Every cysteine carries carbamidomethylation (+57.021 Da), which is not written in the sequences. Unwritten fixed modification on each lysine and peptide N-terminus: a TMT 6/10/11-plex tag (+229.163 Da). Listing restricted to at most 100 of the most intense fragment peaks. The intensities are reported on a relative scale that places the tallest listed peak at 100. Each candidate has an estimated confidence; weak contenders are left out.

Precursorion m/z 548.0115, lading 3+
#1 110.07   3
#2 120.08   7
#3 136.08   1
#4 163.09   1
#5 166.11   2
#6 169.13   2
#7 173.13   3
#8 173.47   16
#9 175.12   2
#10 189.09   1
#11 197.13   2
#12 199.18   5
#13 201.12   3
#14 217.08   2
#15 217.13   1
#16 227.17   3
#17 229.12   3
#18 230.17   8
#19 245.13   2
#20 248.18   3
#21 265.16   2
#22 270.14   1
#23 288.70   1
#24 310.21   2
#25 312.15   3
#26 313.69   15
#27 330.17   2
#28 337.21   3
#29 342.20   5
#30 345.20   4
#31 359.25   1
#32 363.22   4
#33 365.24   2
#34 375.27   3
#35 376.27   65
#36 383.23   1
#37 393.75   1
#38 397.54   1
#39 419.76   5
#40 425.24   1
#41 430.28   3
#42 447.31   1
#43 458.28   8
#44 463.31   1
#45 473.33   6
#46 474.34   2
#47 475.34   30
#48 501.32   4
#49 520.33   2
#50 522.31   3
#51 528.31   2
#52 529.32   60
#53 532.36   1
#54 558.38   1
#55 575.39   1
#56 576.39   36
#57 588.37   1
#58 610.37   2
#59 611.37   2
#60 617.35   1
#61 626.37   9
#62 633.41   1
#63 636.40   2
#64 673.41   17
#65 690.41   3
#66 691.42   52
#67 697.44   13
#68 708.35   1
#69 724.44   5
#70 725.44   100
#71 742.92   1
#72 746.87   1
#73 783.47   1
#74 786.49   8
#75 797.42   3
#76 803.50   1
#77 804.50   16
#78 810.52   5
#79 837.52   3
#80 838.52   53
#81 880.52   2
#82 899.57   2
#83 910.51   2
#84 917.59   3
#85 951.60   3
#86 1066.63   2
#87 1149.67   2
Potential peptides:
* DLAPVLLDTVK, 0.99
Modified residues: only the fixed ones; Elemental formula: C70[13C]8H134N14[15N]2O21; Monoisotopic mass: 1641.0119 Da; Error: +0.5 ppm; Intensity explained: 81%; Bond coverage: 10 of 10; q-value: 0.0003; Source protein: Uncharacterized protein (CTHT_0055840, G0SC41); Protein positions: 1364-1374; Residues whose order the peaks leave open: none
Annotated peaks:
376.27,y1
475.34,y2
576.39,y3
288.70,y3^2+
691.42,y4
804.50,y5
917.59,y6
345.20,b1
458.28,b2
529.32,b3
626.37,b4
725.44,b5
838.52,b6
951.60,b7
1066.63,b8
359.25,y1-17
558.38,y3-18
673.41,y4-18
337.21,y4-18^2+
786.49,y5-18
393.75,y5-18^2+
899.57,y6-18
1149.67,b9-18
430.28,a2
501.32,a3
697.44,a5
810.52,a6
169.13,internal PV-28
173.13,internal TV-28
189.09,internal DT-28
197.13,internal PV
199.18,internal LL-28
201.12,internal TV
217.08,internal DT
227.17,internal LL
229.12,internal LD
310.21,internal PVL
312.15,internal LDT-18
330.17,internal LDT
342.20,internal LLD
230.17,cleaved tag

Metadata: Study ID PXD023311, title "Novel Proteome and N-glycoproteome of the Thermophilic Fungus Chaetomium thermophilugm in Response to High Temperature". The analysed material came from Thermochaetoides thermophila. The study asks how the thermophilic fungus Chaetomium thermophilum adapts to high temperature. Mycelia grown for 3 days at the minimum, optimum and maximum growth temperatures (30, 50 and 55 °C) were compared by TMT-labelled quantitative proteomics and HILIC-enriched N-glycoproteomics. Sample details: strain: CGMCC 3.17990; material: mycelium; medium: CCM medium; time: 3 days growth; temperature: 30, 50 and 55 °C mixed in one TMT set; fraction: 6. The digestion used trypsin. Instrument: Q Exactive Plus; fragmentation: HCD.